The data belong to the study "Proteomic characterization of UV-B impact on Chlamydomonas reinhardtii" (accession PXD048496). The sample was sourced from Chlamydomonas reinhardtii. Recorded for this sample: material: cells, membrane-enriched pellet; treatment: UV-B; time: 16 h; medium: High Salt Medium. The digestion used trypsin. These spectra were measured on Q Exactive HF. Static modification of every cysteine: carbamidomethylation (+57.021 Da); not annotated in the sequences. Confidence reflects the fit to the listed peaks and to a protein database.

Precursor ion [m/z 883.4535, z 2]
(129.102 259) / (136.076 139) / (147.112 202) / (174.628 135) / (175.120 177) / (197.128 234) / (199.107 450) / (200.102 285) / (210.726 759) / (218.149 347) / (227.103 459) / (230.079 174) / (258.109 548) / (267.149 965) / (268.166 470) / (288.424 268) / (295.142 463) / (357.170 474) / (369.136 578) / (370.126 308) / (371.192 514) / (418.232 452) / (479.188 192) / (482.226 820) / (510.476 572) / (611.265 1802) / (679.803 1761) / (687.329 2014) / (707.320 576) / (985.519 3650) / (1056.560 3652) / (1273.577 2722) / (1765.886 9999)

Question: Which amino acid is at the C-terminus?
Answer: Lysine (K)

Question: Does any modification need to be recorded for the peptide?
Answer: Modified: yes (cyclisation to pyroglutamate on the N-terminus).

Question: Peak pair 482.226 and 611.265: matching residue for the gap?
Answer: Delta = 129.039; match: glutamate (E) (residue mass 129.043).

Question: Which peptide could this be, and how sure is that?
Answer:
- [Gln->pyro-Glu]-QLEQEVAGLKGPDAEAK (prob. 99%)

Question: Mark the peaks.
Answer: 147.11 [y1] | 218.15 [y2] | 418.23 [y4] | 687.33 [y7] | 985.52 [y10] | 1056.56 [y11] | 482.23 [b4] | 611.27 [b5] | 129.10 [y1-18] | 197.13 [a2] | 1765.89 [precursor] | 371.19 [internal LEQ]

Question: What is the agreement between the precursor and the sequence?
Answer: Calc. m/z 883.4520, error +1.7 ppm.